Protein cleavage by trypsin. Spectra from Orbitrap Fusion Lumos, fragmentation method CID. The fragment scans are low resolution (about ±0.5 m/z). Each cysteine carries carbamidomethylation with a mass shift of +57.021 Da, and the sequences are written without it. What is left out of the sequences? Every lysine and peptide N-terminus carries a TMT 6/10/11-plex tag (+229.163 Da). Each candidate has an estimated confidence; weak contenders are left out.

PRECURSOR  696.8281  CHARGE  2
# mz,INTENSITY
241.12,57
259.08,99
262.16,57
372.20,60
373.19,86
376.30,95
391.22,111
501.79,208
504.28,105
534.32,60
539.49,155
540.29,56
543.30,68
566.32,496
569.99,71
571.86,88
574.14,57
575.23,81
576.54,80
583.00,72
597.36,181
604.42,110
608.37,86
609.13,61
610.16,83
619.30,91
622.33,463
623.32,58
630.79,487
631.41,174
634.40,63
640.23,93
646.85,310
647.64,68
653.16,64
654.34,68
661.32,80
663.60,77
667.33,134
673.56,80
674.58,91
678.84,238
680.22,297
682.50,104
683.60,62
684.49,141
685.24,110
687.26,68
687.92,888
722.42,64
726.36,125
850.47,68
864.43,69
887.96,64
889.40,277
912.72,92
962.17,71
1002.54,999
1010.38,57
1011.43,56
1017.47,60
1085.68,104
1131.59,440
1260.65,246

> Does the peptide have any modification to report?
None.

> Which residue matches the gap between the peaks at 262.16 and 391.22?
The spacing of 129.06 matches glutamate (E), whose residue mass is 129.04.

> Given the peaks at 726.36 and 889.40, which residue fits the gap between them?
With a residue mass of 163.06, tyrosine (Y) matches the gap of 163.04.

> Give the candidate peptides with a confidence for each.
{"GYFEYIEEN": 0.99}

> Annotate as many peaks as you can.
262.16 y2 | 391.22 y3 | 504.28 y4 | 667.33 y5 | 597.36 b3 | 726.36 b4 | 889.40 b5 | 1002.54 b6 | 1131.59 b7 | 1260.65 b8 | 373.19 y3-H2O | 259.08 a1 | 687.92 p-H2O 2+

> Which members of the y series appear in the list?
y2, y3, y4 and y5.